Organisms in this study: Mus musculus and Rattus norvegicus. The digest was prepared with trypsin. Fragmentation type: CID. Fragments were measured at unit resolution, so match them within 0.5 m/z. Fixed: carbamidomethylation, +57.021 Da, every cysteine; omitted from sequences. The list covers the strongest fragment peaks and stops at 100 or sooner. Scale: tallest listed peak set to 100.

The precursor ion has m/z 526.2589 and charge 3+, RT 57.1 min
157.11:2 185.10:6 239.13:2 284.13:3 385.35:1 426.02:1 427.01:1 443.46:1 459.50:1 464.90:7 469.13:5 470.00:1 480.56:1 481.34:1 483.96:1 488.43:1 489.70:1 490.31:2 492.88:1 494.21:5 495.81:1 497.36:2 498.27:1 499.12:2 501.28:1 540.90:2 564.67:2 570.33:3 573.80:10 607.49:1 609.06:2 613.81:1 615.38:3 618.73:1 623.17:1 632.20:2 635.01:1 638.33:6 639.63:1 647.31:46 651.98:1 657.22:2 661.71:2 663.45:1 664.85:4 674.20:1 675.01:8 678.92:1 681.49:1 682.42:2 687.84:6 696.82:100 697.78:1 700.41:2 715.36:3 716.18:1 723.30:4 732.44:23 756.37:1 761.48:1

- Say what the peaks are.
    469.13 y(3)+ +YMR
  570.33 y(4)+ +T
  573.80 y(8)++
  647.31 y(9)++ +F
  696.82 y(10)++ +V
  464.90 y(10)+++
  732.44 y(11)++ +A
  185.10 b(2)+ +IA
  284.13 b(3)+ +V
  638.33 y(9)-H2O++
  687.84 y(10)-H2O++
  723.30 y(11)-H2O++
  470.00 y(3)+ isotope

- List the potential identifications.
  1) IAVFDKM(+15.99)WTYMR	very strong